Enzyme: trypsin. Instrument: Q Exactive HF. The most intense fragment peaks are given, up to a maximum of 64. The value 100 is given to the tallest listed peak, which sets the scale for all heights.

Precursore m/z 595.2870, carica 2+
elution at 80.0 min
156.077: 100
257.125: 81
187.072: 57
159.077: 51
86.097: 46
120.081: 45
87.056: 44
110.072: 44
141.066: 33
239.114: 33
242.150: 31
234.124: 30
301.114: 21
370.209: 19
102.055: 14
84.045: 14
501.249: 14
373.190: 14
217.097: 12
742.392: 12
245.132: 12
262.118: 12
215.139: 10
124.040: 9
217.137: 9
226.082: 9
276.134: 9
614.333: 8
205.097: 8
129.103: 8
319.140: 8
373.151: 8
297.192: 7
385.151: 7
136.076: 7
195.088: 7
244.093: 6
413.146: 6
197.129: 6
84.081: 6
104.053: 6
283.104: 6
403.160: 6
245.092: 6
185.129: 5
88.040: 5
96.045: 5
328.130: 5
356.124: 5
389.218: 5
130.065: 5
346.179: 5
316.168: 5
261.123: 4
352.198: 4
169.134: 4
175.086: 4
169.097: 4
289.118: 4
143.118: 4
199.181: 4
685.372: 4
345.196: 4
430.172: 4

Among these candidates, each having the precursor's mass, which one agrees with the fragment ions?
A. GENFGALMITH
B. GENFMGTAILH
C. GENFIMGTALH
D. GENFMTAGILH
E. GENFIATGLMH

A, peptide GENFGALMITH. Matches (b and y ions) = 9 for A, 4 for B, 4 for C, 4 for D and 4 for E.

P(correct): 99%
Explained peaks: 84.045 E-H2O immonium, 86.097 L/I immonium, 87.056 N immonium, 102.055 E immonium, 104.053 M immonium, 110.072 H immonium, 120.081 F immonium, 156.077 y1, 159.077 a2, 185.129 internal-AL, 187.072 b2, 197.129 internal-IT-H2O, 205.097 internal-FG, 215.139 internal-IT, 217.137 internal-LM-CO, 226.082 internal-EN-H2O, 234.124 internal-NF-CO, 239.114 y2-H2O, 242.150 internal-GAL, 244.093 internal-EN, 245.132 internal-LM, 257.125 y2, 262.118 internal-NF, 276.134 internal-FGA, 283.104 b3-H2O, 301.114 b3, 316.168 internal-ALM, 319.140 internal-NFG, 346.179 internal-MIT, 352.198 y3-H2O, 370.209 y3, 373.190 internal-GALM, 389.218 internal-FGAL, 430.172 b4-H2O, 501.249 y4, 614.333 y5, 685.372 y6, 742.392 y7